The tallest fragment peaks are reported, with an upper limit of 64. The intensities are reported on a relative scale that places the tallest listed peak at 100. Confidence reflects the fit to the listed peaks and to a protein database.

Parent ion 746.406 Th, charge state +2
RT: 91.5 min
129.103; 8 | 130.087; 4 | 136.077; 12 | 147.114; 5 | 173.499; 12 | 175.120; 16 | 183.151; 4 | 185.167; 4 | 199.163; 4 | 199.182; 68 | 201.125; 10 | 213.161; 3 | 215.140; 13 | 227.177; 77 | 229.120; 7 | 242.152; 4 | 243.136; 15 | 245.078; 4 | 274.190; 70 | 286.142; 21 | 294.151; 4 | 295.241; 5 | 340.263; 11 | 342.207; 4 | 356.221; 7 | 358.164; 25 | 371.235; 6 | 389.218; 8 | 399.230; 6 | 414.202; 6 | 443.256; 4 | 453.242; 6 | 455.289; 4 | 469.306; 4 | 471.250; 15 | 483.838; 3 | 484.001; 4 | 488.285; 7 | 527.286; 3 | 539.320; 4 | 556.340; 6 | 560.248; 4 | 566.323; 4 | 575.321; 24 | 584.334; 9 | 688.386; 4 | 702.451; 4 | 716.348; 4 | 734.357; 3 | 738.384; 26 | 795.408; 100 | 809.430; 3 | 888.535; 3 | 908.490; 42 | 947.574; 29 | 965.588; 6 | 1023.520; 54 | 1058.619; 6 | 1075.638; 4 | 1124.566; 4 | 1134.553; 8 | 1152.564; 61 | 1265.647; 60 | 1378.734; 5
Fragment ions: y1 175.120, y2 274.190, y3 389.218, y4 488.285, y5 575.321, y6 738.384, y7 795.408, y8 908.490, y9 1023.520, y10 1152.564, y11 1265.647, y12 1378.734, b2 227.177, b3 340.263, b4 469.306, b5 584.334, y10-H2O 1134.553, b5-H2O 566.323, a2 199.182, a5 556.340, int(DL-CO) 201.125, int(LE-CO) 215.140, int(DL) 229.120, int(LE) 243.136, int(ED) 245.078, int(DLG) 286.142, int(LLE) 356.221, int(LED) 358.164, int(LLED) 471.250, Y immonium 136.077
Plausible peptides:
1) ILLEDLGYSVDVR: 99%
Modifications: none | Chemical formula: C67H110N16O22 | Share of listed intensity explained: 81% | Bonds covered: 12 of 12 | Observed mass: 1490.797 Da

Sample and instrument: Origin (species): Sus scrofa. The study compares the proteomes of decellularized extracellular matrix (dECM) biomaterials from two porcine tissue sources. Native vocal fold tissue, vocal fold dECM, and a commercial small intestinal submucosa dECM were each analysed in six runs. Experimental condition: material: small intestinal submucosa; treatment: decellularized (commercial). Proteins were digested with trypsin. Instrument: Orbitrap Fusion.